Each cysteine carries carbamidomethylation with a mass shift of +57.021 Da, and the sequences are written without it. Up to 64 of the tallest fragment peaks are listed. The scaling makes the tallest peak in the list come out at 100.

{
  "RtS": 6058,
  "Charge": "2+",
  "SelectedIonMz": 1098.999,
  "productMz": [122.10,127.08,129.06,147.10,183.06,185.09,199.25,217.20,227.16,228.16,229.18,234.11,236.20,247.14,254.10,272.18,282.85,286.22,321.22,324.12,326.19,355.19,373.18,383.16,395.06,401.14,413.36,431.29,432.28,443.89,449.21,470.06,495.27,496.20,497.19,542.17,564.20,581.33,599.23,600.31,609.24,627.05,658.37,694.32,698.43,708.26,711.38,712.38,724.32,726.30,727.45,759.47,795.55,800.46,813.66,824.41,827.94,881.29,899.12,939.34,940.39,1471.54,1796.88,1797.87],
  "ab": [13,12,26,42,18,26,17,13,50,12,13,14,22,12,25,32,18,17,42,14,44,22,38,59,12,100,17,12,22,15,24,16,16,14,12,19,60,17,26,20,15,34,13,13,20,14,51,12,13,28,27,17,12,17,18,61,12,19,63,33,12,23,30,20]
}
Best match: PSSEPEVSSTQEDLFDQSSK 90%
Modified residues: none; Elemental formula: C91H141N23O40; Monoisotopic mass: 2195.9706 Da; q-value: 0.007; Measured neutral mass: 2195.983 Da; Order not fixed by the main ion series: P1-S2, P5-E6, S8-E12
Interpreted peaks:
- 129.06: y1-H2O
- 147.10: y1
- 185.09: b2
- 217.20: y2-NH3
- 234.11: y2
- 254.10: b3-H2O
- 272.18: b3
- 321.22: y3
- 373.18: a4
- 383.16: b4-H2O
- 401.14: b4
- 431.29: y4-H2O
- 432.28: y4-NH3
- 449.21: y4
- 564.20: y5
- 599.23: a6
- 609.24: b6-H2O
- 627.05: b6
- 694.32: y6-NH3
- 698.43: a7
- 708.26: b7-H2O
- 711.38: y6
- 712.38: y6 13C
- 726.30: b7
- 824.41: y7
- 899.12: y16²⁺
- 939.34: y8
- 940.39: y8 13C
- 1471.54: y13
- 1796.88: y16
- 1797.87: y16 13C

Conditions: Material from Mus musculus was analysed. Digestion: trypsin. Tandem mass spectra were obtained on Orbitrap Fusion Lumos by means of HCD fragmentation. Fragment masses are of low resolution, good to about 0.5 m/z.